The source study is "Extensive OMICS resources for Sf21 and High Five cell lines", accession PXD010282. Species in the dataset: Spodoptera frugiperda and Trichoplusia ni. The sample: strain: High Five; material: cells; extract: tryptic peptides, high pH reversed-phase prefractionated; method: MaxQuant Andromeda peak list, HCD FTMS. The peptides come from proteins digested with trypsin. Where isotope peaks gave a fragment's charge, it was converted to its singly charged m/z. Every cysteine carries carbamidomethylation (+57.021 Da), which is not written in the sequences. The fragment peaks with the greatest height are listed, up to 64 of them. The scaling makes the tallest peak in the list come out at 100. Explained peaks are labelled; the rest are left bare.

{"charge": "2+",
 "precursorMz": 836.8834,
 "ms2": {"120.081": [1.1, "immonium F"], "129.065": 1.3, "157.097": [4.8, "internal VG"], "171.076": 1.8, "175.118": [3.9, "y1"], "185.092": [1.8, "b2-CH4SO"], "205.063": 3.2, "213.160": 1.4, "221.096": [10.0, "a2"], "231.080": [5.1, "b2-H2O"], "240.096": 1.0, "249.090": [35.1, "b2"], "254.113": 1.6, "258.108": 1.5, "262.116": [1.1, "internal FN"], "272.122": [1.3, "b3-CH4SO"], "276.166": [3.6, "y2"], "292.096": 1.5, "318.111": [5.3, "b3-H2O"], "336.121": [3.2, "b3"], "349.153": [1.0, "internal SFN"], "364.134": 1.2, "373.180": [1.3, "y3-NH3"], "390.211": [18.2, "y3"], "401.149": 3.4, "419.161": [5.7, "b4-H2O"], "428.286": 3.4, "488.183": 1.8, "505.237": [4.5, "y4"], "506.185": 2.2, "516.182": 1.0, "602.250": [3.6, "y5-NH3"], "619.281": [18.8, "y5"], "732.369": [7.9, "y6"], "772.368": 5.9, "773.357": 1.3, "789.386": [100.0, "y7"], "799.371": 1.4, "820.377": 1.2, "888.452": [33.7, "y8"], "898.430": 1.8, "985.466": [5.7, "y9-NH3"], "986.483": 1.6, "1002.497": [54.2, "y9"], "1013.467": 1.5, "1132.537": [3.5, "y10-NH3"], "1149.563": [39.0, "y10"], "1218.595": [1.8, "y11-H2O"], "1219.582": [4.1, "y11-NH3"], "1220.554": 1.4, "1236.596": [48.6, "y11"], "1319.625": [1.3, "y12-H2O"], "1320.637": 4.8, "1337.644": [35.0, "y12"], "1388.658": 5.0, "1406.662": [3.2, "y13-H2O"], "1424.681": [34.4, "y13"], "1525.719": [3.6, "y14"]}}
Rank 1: M(+15.99)TSTSFNVGLNDNTR (0.99)
Chemical formula: C67H109N21O27S | Calculated monoisotopic mass: 1671.7522 Da | Mass error: -0.0 ppm | Backbone bonds with an ion: 14 of 14 | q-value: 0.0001 | Species: Trichoplusia ni | Order not shown by the fragments: none